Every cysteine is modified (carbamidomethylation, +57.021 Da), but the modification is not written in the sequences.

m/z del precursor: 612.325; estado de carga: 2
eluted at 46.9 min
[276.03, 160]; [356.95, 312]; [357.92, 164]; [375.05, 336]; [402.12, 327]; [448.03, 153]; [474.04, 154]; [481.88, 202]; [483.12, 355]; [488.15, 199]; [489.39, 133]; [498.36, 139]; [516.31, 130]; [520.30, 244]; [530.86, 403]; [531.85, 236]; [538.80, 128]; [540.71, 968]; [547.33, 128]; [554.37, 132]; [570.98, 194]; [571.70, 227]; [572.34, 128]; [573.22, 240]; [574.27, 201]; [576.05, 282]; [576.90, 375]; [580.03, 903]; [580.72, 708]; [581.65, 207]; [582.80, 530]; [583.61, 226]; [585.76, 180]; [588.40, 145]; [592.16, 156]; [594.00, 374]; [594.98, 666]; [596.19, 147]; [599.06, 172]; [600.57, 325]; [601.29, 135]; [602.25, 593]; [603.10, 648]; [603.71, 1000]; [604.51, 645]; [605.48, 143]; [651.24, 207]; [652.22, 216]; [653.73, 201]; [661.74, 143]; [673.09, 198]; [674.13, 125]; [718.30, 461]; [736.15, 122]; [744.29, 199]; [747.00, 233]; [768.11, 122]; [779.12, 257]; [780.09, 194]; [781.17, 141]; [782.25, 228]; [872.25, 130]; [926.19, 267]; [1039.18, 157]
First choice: PSLM(ox)QYIVTR, secure, 99%
Mods: oxidation on M4
Calculated mass: 1222.6380 Da
Explained intensity: 16%
Backbone bonds with an ion: 7 of 9
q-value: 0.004
Observed mass: 1222.635 Da
Stretches of unproven order: P1-S2, T9-R10
Interpreted peaks:
* 276.03 = y2
* 375.05 = y3
* 488.15 = y4
* 651.24 = y5
* 779.12 = y6
* 926.19 = y7
* 1039.18 = y8
* 520.30 = y8^2
* 573.22 = b5
* 736.15 = b6
* 603.10 = precursor-H2O^2

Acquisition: Proteins were cut into peptides with trypsin. Fragmentation technique: CID. Fragments were measured at unit resolution, so match them within 0.5 m/z.